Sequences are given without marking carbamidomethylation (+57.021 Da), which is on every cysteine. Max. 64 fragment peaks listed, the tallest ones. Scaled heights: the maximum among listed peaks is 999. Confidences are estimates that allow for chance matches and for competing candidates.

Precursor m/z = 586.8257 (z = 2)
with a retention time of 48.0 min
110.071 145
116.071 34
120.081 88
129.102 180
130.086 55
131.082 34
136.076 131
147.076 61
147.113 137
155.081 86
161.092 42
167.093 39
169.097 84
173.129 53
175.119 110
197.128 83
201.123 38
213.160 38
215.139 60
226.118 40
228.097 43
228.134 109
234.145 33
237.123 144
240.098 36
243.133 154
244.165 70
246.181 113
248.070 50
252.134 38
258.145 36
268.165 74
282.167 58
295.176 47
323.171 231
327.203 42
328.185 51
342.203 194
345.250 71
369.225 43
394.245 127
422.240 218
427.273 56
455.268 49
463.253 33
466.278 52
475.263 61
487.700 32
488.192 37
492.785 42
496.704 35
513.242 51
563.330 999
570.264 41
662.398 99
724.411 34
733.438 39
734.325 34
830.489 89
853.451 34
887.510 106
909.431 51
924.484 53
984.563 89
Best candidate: STPGPAVPPPPR [near certain, 99%]
Elemental formula: C53H85N15O15; Precursor mass error: +1.6 ppm; Explained intensity: 42%; Bonds covered: 9 of 11; From protein: Transmembrane protein 163 (TMEM163, A6QQX9); Protein positions: 11-22; Species: Bos taurus
Peak assignments: 161.09 is a2; 175.12 is y1; 226.12 is internal-GPA; 252.13 is internal-PGP; 258.15 is a3; 268.17 is internal-PAV; 323.17 is internal-PGPA; 369.23 is y3; 422.24 is internal-PGPAV; 466.28 is y4; 492.79 is y10++; 563.33 is y5; 662.40 is y6; 733.44 is y7; 830.49 is y8; 887.51 is y9; 984.56 is y10

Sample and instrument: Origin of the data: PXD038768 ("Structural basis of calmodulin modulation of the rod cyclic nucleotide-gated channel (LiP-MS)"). Material from Bos taurus was analysed. Recorded for this sample: material: rod outer segment membranes. The digest was prepared with trypsin. Setup: Orbitrap Exploris 480, HCD.